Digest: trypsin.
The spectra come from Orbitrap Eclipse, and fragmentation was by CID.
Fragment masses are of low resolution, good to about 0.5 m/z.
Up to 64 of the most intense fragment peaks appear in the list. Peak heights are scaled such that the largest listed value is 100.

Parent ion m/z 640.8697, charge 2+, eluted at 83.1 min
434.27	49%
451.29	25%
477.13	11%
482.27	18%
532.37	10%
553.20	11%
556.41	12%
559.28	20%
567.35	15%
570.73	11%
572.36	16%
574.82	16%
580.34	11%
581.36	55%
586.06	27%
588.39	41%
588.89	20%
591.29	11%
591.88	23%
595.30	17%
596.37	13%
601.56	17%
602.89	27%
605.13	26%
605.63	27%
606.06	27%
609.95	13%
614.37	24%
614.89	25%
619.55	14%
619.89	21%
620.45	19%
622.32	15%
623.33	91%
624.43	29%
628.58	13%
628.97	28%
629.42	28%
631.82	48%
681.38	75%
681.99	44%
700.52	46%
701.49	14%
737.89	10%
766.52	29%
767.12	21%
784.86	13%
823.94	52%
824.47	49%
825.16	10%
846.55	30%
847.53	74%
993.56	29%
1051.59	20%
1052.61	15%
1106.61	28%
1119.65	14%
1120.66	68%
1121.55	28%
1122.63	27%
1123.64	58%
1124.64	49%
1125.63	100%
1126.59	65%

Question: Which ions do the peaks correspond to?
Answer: 700.52 is y6 | 847.53 is y7 | 434.27 is b1 | 581.36 is b2 | 846.55 is b5 | 993.56 is b6 | 1106.61 is b7 | 631.82 is prec-H2O(2+) | 701.49 is y6 isotope

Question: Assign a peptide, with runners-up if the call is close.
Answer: (+304.21)-EFPPAFLR
Reliability: secure, 99%

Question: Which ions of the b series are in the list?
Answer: b1, b2, b5, b6 and b7.

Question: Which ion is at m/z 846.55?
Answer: At m/z 846.55: b5, corresponding to the first 5 residues (EFPPA), charge 1+.

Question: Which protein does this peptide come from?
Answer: MoxR-like ATPase (KY5_6891, A0A291QJK7), residues 247 to 254; the same sequence is also encoded elsewhere (other genes: 1).